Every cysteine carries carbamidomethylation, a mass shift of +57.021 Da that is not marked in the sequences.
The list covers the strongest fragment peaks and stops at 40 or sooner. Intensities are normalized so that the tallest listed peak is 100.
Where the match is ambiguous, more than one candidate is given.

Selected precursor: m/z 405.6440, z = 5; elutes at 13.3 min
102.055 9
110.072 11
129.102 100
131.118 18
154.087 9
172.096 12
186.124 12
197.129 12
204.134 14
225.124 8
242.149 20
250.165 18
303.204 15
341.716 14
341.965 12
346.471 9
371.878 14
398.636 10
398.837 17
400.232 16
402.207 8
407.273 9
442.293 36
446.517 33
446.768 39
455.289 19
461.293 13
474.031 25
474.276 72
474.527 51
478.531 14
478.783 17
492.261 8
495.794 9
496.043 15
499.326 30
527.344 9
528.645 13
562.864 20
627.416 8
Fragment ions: 204.134 is y2 +GK, 303.204 is y3 +V, 499.326 is y5 +PV, 250.165 is y5^2, 627.416 is y6 +K, 442.293 is y9^2 +AGK, 527.344 is y11^2 +AV, 562.864 is y12^2 +A, 461.293 is y14^3 +EK, 528.645 is y16^3 +SD, 242.149 is b2 +LQ, 129.102 is y1-H2O, 186.124 is y2-H2O, 225.124 is b2-NH3, 102.055 is imm E
Ranking:
1. LQAKSDEKAAVAGKKPVVGK (prob. 99%)
Chemical formula: C89H158N26O27
Cleavages seen: 10 of 19
Protein match: Large ribosomal subunit protein uL4 (RPL4, P36578)
Protein positions: 361-380
Observed mass: 2023.184 Da

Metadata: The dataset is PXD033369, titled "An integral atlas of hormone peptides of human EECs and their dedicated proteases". The sample was sourced from Homo sapiens. Sample details: genotype: wild type. Protease: none. The peptides were measured on Orbitrap Exploris 480.